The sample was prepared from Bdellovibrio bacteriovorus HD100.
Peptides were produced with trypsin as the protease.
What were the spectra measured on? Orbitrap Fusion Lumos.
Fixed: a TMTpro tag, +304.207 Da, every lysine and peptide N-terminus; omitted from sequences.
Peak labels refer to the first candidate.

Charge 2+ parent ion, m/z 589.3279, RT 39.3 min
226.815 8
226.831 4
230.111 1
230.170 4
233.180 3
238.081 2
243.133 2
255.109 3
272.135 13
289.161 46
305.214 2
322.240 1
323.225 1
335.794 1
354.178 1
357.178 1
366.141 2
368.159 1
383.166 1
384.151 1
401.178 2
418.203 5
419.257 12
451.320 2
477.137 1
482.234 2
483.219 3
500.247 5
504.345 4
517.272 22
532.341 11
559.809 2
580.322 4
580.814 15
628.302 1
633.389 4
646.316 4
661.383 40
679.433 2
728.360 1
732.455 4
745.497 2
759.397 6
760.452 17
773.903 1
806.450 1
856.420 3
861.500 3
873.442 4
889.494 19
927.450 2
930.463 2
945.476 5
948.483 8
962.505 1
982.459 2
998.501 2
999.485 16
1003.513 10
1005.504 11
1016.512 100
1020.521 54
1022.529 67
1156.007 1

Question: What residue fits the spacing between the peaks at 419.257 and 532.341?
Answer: The interval measures 113.084 and matches leucine or isoleucine (L/I), residue mass 113.084.

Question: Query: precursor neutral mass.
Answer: 1176.641 Da, calculated as (m/z − 1.00728) × 2.

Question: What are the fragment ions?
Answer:
289.161  y2
661.383  b3
517.272  y4
889.494  b5
760.452  b4
580.814  precursor-NH3^2
272.135  y2-NH3
419.257  b1
532.341  b2
759.397  y6
500.247  y4-NH3
418.203  y3
633.389  a3
580.322  precursor-H2O^2
646.316  y5
732.455  a4
504.345  a2
861.500  a5
305.214  whole tag
401.178  y3-NH3
628.302  y5-H2O

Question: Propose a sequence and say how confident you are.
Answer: NLEVENR, 99%

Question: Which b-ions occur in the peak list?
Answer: b1, b2, b3, b4 and b5.

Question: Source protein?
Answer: Regulator protein pilR (pilR, Q6MMW0), residues 122 to 128.